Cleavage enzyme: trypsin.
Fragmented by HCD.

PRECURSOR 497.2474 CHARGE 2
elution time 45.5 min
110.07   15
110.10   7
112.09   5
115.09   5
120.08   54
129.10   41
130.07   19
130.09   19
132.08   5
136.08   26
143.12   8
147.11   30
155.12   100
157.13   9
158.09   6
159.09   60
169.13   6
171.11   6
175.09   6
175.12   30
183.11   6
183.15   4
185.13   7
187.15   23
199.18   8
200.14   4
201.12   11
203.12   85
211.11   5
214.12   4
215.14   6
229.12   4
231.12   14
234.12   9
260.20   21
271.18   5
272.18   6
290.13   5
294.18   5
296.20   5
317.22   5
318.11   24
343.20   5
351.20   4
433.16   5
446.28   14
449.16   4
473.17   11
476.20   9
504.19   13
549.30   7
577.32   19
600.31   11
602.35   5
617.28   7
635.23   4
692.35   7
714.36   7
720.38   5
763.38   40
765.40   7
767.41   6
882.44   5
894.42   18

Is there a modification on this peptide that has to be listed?
None.

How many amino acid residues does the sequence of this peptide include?
Residues: 8.

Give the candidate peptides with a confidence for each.
VMADMWLK (prob. 0.99)

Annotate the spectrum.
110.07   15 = n/a
110.10   7 = n/a
112.09   5 = n/a
115.09   5 = n/a
120.08   54 = n/a
129.10   41 = y1-H2O
130.07   19 = n/a
130.09   19 = y1-NH3
132.08   5 = n/a
136.08   26 = n/a
143.12   8 = n/a
147.11   30 = y1
155.12   100 = n/a
157.13   9 = n/a
158.09   6 = n/a
159.09   60 = Imm-W
169.13   6 = n/a
171.11   6 = n/a
175.09   6 = n/a
175.12   30 = n/a
183.11   6 = n/a
183.15   4 = n/a
185.13   7 = n/a
187.15   23 = n/a
199.18   8 = n/a
200.14   4 = n/a
201.12   11 = n/a
203.12   85 = a2
211.11   5 = n/a
214.12   4 = n/a
215.14   6 = n/a
229.12   4 = n/a
231.12   14 = b2
234.12   9 = n/a
260.20   21 = y2
271.18   5 = n/a
272.18   6 = n/a
290.13   5 = n/a
294.18   5 = n/a
296.20   5 = n/a
317.22   5 = n/a
318.11   24 = internal MAD
343.20   5 = n/a
351.20   4 = n/a
433.16   5 = internal DMW
446.28   14 = y3
449.16   4 = internal MADM
473.17   11 = n/a
476.20   9 = n/a
504.19   13 = internal ADMW
549.30   7 = n/a
577.32   19 = y4
600.31   11 = n/a
602.35   5 = n/a
617.28   7 = n/a
635.23   4 = n/a
692.35   7 = y5
714.36   7 = n/a
720.38   5 = n/a
763.38   40 = y6
765.40   7 = n/a
767.41   6 = n/a
882.44   5 = n/a
894.42   18 = y7

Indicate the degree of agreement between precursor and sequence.
The deviation from the calculated m/z of 497.2484 is -2.1 ppm.

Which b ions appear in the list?
b2.

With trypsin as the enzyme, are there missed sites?
Missed sites: 0.